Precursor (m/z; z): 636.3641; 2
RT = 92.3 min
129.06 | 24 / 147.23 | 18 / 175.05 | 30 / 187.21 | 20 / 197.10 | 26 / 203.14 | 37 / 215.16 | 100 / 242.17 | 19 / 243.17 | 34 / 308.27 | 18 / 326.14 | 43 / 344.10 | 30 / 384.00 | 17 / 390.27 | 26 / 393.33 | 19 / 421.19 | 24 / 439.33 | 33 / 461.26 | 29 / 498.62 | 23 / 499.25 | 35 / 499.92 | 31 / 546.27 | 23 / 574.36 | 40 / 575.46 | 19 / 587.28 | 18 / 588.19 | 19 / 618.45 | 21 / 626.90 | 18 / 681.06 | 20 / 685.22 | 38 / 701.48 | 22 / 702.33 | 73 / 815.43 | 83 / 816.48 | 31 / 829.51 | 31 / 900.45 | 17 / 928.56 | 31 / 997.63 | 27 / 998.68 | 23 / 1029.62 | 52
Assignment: EITLLQLANEK 99%
PTMs: none | Formula: C56H98N14O19 | Calculated monoisotopic mass: 1270.7133 Da | Intensity explained: 54% | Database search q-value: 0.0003 | Protein match: TBC1 domain family member 24 (tbc1d24, A0A8M1RN56) | Position in protein: 344-354 | Taxon: Danio rerio | Measured neutral mass: 1270.714 Da
Ion assignments: 129.06 = y1-18, 147.23 = y1, 215.16 = a2, 243.17 = b2, 326.14 = b3-18, 344.10 = b3, 390.27 = y3, 439.33 = b4-18, 461.26 = y4, 574.36 = y5, 575.46 = y5 13C, 702.33 = y6, 815.43 = y7, 816.48 = y7 13C, 928.56 = y8, 1029.62 = y9

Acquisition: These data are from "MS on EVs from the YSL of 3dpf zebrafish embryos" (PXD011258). The sample originates from Danio rerio. Proteins were cut into peptides with trypsin. The instrument in this experiment was LTQ Orbitrap; ions were fragmented by HCD. Fragment tolerance: 0.5 m/z.